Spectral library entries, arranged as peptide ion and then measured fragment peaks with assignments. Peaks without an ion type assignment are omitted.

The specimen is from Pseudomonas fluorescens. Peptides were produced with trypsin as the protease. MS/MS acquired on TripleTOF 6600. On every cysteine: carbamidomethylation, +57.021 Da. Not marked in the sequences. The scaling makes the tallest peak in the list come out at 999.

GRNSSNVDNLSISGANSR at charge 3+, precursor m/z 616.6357
- 86.095|76 immonium L/I
- 447.226|23 y4
- 472.711|16 b9++
- 504.250|317 y5
- 564.266|26 b11-NH3++
- 591.285|864 y6
- 620.305|54 b12-H2O++
- 629.322|38 b12++
- 687.348|16 y7-NH3
- 704.362|354 y7
- 715.352|63 b7
- 717.365|21 y14++
- 773.379|18 y8-H2O
- 791.401|999 y8
- 830.370|135 b8
- 904.471|27 y9
- 944.419|193 b9
- 1018.521|18 y10
- 1029.504|16 a10
- 1057.509|25 b10
- 1126.523|88 b11-H2O
- 1144.533|52 b11
- 1344.655|28 b13
- 1847.895|256 prec
P(correct): 0.99

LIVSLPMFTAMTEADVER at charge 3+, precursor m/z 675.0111
- 86.098|245 immonium L/I
- 120.080|80 immonium F
- 199.181|244 a2
- 227.178|217 b2
- 508.354|81 b5-H2O
- 518.257|73 y4
- 526.365|57 b5
- 589.294|305 y5
- 718.337|482 y6
- 754.457|86 b7
- 819.384|999 y7
- 950.430|390 y8
- 984.563|54 b9-H2O
- 1021.462|213 y9
- 1073.605|86 b10
- 1122.504|164 y10
- 1269.576|108 y11
- 1400.617|40 y12
- 1497.672|82 y13
- 1796.866|136 y16
P(correct): 0.99

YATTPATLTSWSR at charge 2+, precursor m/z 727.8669
- 136.077|39 immonium Y
- 375.198|40 y6++
- 419.193|71 b4-H2O
- 636.308|60 y5
- 749.390|176 y6
- 850.440|182 y7
- 921.477|75 y8
- 1018.533|999 y9
- 1119.575|52 y10
- 1220.617|124 y11
P(correct): 0.99

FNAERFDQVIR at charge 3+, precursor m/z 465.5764
- 86.098|77 immonium L/I
- 120.081|679 immonium F
- 175.117|50 y1
- 262.120|111 b2
- 387.269|45 y3
- 515.330|149 y4
- 531.784|46 y8++
- 630.360|115 y5
- 777.416|44 y6
- 1133.604|999 y9
- 1230.626|141 y10-NH3
- 1247.640|912 y10
P(correct): 0.99